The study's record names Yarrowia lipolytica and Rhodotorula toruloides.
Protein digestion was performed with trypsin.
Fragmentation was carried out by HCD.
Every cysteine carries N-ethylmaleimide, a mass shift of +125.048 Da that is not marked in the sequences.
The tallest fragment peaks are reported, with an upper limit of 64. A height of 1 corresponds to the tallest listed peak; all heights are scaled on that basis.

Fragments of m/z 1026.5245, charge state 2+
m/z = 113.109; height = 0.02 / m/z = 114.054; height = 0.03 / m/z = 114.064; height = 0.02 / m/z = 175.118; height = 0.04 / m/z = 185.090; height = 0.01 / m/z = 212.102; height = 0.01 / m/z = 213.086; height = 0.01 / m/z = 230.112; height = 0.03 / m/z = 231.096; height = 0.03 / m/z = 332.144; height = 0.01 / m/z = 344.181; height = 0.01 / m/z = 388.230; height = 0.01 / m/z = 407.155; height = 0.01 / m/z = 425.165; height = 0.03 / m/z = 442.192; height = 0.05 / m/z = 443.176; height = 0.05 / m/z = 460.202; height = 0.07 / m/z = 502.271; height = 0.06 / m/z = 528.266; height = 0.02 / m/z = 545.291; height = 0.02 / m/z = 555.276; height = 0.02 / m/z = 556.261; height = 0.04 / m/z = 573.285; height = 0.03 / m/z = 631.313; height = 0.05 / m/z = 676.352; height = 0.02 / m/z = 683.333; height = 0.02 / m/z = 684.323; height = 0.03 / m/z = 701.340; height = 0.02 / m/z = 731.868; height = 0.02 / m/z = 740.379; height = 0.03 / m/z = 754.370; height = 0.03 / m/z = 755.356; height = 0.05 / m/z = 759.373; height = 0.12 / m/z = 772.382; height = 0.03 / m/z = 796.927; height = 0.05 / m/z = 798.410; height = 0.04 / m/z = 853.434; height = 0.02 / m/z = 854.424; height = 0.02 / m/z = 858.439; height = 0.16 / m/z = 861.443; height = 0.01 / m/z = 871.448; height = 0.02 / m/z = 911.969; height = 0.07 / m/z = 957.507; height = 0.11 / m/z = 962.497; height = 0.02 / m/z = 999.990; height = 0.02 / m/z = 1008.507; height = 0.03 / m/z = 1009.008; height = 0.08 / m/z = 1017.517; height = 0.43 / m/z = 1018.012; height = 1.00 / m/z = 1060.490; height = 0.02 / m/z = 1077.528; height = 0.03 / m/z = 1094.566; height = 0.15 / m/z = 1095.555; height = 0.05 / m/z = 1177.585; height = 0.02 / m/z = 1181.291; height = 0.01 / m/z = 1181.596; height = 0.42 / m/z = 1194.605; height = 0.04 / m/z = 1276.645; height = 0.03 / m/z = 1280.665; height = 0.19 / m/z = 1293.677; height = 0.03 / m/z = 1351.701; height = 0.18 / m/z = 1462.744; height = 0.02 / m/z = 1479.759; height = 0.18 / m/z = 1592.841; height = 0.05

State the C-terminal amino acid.
The residue is arginine (R).

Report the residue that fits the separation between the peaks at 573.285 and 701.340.
A difference of 128.055 is observed; it matches glutamine (Q), residue mass 128.059.

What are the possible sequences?
QTTEIQAVSHVVQENNVR 0.99

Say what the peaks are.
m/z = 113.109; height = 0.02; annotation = ? / m/z = 114.054; height = 0.03; annotation = ? / m/z = 114.064; height = 0.02; annotation = ? / m/z = 175.118; height = 0.04; annotation = y1 / m/z = 185.090; height = 0.01; annotation = ? / m/z = 212.102; height = 0.01; annotation = b2-H2O / m/z = 213.086; height = 0.01; annotation = b2-NH3 / m/z = 230.112; height = 0.03; annotation = b2 / m/z = 231.096; height = 0.03; annotation = internal-TE / m/z = 332.144; height = 0.01; annotation = internal-TTE / m/z = 344.181; height = 0.01; annotation = internal-TEI / m/z = 388.230; height = 0.01; annotation = y3 / m/z = 407.155; height = 0.01; annotation = ? / m/z = 425.165; height = 0.03; annotation = ? / m/z = 442.192; height = 0.05; annotation = b4-H2O / m/z = 443.176; height = 0.05; annotation = b4-NH3 / m/z = 460.202; height = 0.07; annotation = b4 / m/z = 502.271; height = 0.06; annotation = y4 / m/z = 528.266; height = 0.02; annotation = ? / m/z = 545.291; height = 0.02; annotation = a5 / m/z = 555.276; height = 0.02; annotation = b5-H2O / m/z = 556.261; height = 0.04; annotation = b5-NH3 / m/z = 573.285; height = 0.03; annotation = b5 / m/z = 631.313; height = 0.05; annotation = y5 / m/z = 676.352; height = 0.02; annotation = y12^2 / m/z = 683.333; height = 0.02; annotation = b6-H2O / m/z = 684.323; height = 0.03; annotation = b6-NH3 / m/z = 701.340; height = 0.02; annotation = b6 / m/z = 731.868; height = 0.02; annotation = y13-NH3^2 / m/z = 740.379; height = 0.03; annotation = y13^2 / m/z = 754.370; height = 0.03; annotation = b7-H2O / m/z = 755.356; height = 0.05; annotation = b7-NH3 / m/z = 759.373; height = 0.12; annotation = y6 / m/z = 772.382; height = 0.03; annotation = b7 / m/z = 796.927; height = 0.05; annotation = y14^2 / m/z = 798.410; height = 0.04; annotation = ? / m/z = 853.434; height = 0.02; annotation = b8-H2O / m/z = 854.424; height = 0.02; annotation = b8-NH3 / m/z = 858.439; height = 0.16; annotation = y7 / m/z = 861.443; height = 0.01; annotation = y15^2 / m/z = 871.448; height = 0.02; annotation = b8 / m/z = 911.969; height = 0.07; annotation = y16^2 / m/z = 957.507; height = 0.11; annotation = y8 / m/z = 962.497; height = 0.02; annotation = y17^2 / m/z = 999.990; height = 0.02; annotation = ? / m/z = 1008.507; height = 0.03; annotation = ? / m/z = 1009.008; height = 0.08; annotation = ? / m/z = 1017.517; height = 0.43; annotation = precursor-H2O^2 / m/z = 1018.012; height = 1.00; annotation = precursor-NH3^2 / m/z = 1060.490; height = 0.02; annotation = ? / m/z = 1077.528; height = 0.03; annotation = b10-H2O / m/z = 1094.566; height = 0.15; annotation = y9 / m/z = 1095.555; height = 0.05; annotation = ? / m/z = 1177.585; height = 0.02; annotation = b11-NH3 / m/z = 1181.291; height = 0.01; annotation = ? / m/z = 1181.596; height = 0.42; annotation = y10 / m/z = 1194.605; height = 0.04; annotation = b11 / m/z = 1276.645; height = 0.03; annotation = b12-NH3 / m/z = 1280.665; height = 0.19; annotation = y11 / m/z = 1293.677; height = 0.03; annotation = b12 / m/z = 1351.701; height = 0.18; annotation = y12 / m/z = 1462.744; height = 0.02; annotation = y13-NH3 / m/z = 1479.759; height = 0.18; annotation = y13 / m/z = 1592.841; height = 0.05; annotation = y14

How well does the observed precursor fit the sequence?
The m/z calculates to 1026.5271, so the error is -2.5 ppm.

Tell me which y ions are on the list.
y1, y3, y4, y5, y6, y7, y8, y9, y10, y11, y12, y13, y14, y15, y16 and y17.

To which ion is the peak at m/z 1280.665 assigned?
The ion at m/z 1280.665 is y11, corresponding to the last 11 residues (VSHVVQENNVR), charge 1+.